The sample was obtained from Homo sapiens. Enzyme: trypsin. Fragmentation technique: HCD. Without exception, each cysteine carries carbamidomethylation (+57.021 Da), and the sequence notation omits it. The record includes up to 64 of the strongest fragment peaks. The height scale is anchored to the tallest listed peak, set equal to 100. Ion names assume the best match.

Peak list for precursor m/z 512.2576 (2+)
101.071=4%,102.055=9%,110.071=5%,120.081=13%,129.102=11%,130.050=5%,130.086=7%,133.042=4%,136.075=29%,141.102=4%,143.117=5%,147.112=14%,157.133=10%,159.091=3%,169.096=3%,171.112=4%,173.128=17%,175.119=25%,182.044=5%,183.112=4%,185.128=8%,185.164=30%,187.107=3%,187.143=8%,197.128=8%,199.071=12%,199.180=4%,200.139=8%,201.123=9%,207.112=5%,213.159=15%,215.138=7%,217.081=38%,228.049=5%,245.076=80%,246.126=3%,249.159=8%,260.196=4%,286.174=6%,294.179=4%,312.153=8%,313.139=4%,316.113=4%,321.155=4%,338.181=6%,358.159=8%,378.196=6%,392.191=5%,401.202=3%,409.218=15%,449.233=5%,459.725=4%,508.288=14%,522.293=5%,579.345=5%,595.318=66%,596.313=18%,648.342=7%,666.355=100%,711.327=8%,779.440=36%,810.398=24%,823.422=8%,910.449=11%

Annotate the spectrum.
102.06: Imm-E, 136.08: Imm-Y, 143.12: internal-VA-CO, 157.13: internal-IA-CO, 169.10: internal-SV-H2O, 171.11: internal-VA, 175.12: y1, 185.13: internal-IA, 187.11: internal-SV, 217.08: a2, 228.05: b2-NH3, 245.08: b2, 321.16: y2-NH3, 338.18: y2, 358.16: b3, 392.19: y3-NH3, 401.20: internal-EIAS, 409.22: y3, 508.29: y4, 595.32: y5, 648.34: y6-H2O, 666.36: y6, 779.44: y7

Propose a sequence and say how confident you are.
1. N(deam)EIASVAYR (prob. 99%)